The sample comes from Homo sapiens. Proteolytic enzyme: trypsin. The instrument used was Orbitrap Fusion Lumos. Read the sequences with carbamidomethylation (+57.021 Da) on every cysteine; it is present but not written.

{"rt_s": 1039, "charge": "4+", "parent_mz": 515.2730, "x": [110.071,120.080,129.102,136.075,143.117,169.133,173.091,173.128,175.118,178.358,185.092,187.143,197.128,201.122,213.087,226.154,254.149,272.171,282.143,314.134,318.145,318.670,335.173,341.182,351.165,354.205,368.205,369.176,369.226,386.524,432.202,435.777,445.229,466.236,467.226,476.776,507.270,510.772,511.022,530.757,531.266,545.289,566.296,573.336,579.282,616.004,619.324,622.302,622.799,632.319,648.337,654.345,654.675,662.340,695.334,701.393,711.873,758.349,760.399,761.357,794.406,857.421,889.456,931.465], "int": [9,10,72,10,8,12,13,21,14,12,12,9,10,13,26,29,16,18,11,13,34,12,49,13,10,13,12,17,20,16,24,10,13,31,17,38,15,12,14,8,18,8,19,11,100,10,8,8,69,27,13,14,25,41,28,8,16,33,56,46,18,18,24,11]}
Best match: PDTPKPVSFTVKETVCPR
Confidence in the match: very high
Matched intensity: 36%
Cleavages seen: 14 of 17
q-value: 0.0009
Protein: Cathelicidin antimicrobial peptide (CAMP, P49913)
Location: 71-88
Organism: Homo sapiens
Interpreted peaks: F immonium at 120.080, y1+ at 175.118, a2+ at 185.092, b2+ at 213.087, y2+ at 272.171, b3+ at 314.134, b6++ at 318.670, b7++ at 368.205, y3+ at 432.202, y7++ at 445.229, y13+++ at 507.270, prec-H2O++++ at 510.772, prec-H2O++++ M+1 at 511.022, y4+ at 531.266, y9++ at 545.289, y16+++ at 616.004, y5+ at 632.319, y17+++ at 654.345, y17+++ M+1 at 654.675, y11++ at 662.340, y12++ at 711.873, y13++ at 760.399, y6+ at 761.357, y7+ at 889.456